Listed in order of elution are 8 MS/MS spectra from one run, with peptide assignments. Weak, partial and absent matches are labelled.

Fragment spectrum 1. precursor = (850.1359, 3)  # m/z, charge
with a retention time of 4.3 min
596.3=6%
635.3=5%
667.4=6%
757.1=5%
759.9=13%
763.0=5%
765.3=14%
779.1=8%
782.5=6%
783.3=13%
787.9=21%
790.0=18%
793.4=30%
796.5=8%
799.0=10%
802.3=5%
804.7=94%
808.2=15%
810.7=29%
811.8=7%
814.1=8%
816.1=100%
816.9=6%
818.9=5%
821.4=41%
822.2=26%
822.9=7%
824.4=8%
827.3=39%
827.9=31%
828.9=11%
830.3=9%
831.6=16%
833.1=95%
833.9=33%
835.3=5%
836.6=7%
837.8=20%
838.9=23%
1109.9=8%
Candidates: no peptide assigned
Precursor neutral mass: 2547.386 Da

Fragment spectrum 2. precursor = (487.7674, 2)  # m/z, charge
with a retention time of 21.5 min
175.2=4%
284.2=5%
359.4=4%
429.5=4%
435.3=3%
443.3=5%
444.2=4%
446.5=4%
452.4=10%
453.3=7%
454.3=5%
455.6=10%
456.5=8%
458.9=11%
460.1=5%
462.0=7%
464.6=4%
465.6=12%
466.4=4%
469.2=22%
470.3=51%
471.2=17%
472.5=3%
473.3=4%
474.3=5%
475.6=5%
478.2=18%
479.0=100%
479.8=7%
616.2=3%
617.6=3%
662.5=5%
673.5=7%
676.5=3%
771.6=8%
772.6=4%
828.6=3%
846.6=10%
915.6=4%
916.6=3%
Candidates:
#1 KNDLESIR, probability 35%
Precursor neutral mass: 973.520 Da
Labelled peaks: [(175.2, "y1"), (443.3, "a4"), (479.0, "precursor-18^2"), (846.6, "y7")]

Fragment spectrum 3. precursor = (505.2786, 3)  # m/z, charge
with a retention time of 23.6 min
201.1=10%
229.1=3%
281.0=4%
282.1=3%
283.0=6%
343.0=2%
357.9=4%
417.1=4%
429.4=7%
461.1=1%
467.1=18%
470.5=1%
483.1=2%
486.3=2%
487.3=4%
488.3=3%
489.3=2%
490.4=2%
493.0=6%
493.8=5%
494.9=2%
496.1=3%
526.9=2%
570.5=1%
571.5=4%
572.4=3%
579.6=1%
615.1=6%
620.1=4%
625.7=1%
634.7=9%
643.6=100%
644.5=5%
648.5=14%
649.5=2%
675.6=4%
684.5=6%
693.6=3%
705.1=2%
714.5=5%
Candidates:
#1 DLGSGNKKPEVLEK, probability 95%
Modifications: none | Elemental formula: C65H112N18O23 | Calculated mass: 1512.8148 Da | Precursor neutral mass: 1512.814 Da
Labelled peaks: [(201.1, "a2"), (229.1, "b2"), (467.1, "y13^3"), (571.5, "y10^2"), (615.1, "y11^2"), (620.1, "b12^2"), (634.7, "y12-18^2 or y12-17^2"), (643.6, "y12^2"), (684.5, "b13^2"), (714.5, "y6")]

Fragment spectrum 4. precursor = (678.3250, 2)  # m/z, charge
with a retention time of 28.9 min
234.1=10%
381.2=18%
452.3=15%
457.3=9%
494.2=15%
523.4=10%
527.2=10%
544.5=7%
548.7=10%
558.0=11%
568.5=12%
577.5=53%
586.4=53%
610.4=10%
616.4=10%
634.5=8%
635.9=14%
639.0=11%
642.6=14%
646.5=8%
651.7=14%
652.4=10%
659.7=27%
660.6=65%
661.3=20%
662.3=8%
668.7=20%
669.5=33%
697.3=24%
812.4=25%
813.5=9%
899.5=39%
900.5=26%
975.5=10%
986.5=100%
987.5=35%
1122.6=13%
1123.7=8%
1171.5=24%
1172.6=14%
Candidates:
#1 ALGQSSDSSAAFSK, probability 99%
Modifications: none | Elemental formula: C56H90N16O23 | Calculated mass: 1354.6365 Da | Precursor neutral mass: 1354.635 Da
Labelled peaks: [(234.1, "y2"), (381.2, "y3"), (452.3, "y4"), (457.3, "b5"), (523.4, "y5"), (527.2, "b6-17"), (544.5, "b6"), (558.0, "y11^2"), (577.5, "y12-18^2"), (586.4, "y12^2"), (610.4, "y6"), (669.5, "precursor-18^2"), (697.3, "y7"), (812.4, "y8"), (813.5, "y8 iso1"), (899.5, "y9"), (900.5, "y9 iso1"), (975.5, "b11"), (986.5, "y10"), (987.5, "y10 iso1"), (1122.6, "b12"), (1123.7, "b12 iso1"), (1171.5, "y12"), (1172.6, "y12 iso1")]

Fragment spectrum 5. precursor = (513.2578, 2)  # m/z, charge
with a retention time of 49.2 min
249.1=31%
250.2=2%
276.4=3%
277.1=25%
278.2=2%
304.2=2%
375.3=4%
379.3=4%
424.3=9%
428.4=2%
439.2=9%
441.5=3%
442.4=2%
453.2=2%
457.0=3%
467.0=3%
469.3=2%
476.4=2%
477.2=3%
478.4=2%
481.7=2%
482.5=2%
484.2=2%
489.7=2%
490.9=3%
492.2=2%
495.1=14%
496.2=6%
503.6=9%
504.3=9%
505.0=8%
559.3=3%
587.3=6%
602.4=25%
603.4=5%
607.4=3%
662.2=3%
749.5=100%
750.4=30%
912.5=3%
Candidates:
#1 LYFYYTR, probability 99%
Modifications: none | Elemental formula: C52H68N10O12 | Calculated mass: 1024.5018 Da | Precursor neutral mass: 1024.501 Da
Labelled peaks: [(249.1, "a2"), (276.4, "y2"), (277.1, "b2"), (375.3, "y5^2"), (424.3, "b3"), (439.2, "y3"), (457.0, "y6^2"), (504.3, "precursor-18^2"), (559.3, "a4"), (587.3, "b4"), (602.4, "y4"), (603.4, "y4 iso1"), (749.5, "y5"), (912.5, "y6")]

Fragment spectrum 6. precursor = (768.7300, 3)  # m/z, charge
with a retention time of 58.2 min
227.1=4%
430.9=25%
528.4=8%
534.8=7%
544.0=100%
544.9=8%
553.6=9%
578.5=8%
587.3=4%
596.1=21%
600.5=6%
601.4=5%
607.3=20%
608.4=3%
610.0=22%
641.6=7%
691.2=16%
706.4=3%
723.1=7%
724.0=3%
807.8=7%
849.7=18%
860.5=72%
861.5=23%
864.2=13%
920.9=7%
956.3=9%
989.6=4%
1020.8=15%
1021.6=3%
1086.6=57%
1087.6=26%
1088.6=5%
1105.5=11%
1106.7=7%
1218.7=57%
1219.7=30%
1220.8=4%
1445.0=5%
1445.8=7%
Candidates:
#1 TYEAIIKGDNIPEPGVPESFK, probability 99%
Modifications: none | Elemental formula: C105H162N24O34 | Calculated mass: 2303.1685 Da | Precursor neutral mass: 2303.168 Da
Labelled peaks: [(430.9, "y8^2"), (534.8, "y10-18^2"), (544.0, "y10^2"), (553.6, "b10^2"), (578.5, "b5"), (600.5, "y11^2"), (607.3, "y5"), (608.4, "y5 iso1"), (610.0, "b11^2"), (706.4, "y6"), (723.1, "b13^2"), (807.8, "y15^2"), (849.7, "b16^2"), (860.5, "y8"), (861.5, "y8 iso1"), (864.2, "y16^2"), (920.9, "y17^2"), (956.3, "y18^2"), (989.6, "y9"), (1020.8, "y19^2"), (1086.6, "y10"), (1105.5, "b10"), (1106.7, "b10 iso1"), (1218.7, "b11"), (1219.7, "b11 iso1"), (1445.0, "b13")]

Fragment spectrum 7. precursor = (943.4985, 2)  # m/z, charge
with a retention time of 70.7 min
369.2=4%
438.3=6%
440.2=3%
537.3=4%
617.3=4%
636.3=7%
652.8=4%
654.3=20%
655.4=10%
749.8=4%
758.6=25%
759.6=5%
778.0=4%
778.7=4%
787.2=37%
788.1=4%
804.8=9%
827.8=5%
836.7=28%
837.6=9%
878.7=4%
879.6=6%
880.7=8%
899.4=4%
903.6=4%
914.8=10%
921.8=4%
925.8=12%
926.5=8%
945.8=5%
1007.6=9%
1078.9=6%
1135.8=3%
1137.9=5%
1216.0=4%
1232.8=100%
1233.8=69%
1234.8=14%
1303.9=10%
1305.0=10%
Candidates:
#1 VDVGPDAPGAGFSEITLIK, probability 90%
Modifications: none | Elemental formula: C85H136N20O28 | Calculated mass: 1884.9833 Da | Precursor neutral mass: 1884.982 Da
Labelled peaks: [(440.2, "a5"), (636.3, "b7-18"), (654.3, "b7"), (655.4, "b7 iso1"), (758.6, "y15^2"), (787.2, "y16^2"), (836.7, "y17^2"), (879.6, "b10"), (1007.6, "y9"), (1078.9, "y10"), (1135.8, "y11"), (1232.8, "y12"), (1233.8, "y12 iso1"), (1303.9, "y13"), (1305.0, "y13 iso1")]

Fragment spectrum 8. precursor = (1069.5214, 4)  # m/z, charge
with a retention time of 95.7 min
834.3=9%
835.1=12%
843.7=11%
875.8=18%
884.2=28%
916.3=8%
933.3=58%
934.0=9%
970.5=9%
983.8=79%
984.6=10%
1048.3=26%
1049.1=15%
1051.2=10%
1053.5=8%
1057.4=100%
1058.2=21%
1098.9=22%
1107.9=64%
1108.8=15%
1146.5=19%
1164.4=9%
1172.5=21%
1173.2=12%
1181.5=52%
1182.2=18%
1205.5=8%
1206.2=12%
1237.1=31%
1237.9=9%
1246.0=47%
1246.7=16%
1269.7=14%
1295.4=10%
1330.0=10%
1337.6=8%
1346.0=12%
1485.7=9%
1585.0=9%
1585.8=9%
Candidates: not identified
Precursor neutral mass: 4274.056 Da

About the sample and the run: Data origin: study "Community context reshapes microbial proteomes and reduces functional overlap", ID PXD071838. Seven gut bacterial species were grown in YCFA medium with wheat straw fiber or fructose as single cultures, pairwise cultures and four-member consortia to test how community partners reshape each species' proteome. Cell pellets and culture supernatants were profiled by GeLC-MS/MS or fractionated shotgun proteomics. Enzyme: trypsin. MS/MS fragmentation: CID. Fragment masses are of low resolution, good to about 0.5 m/z.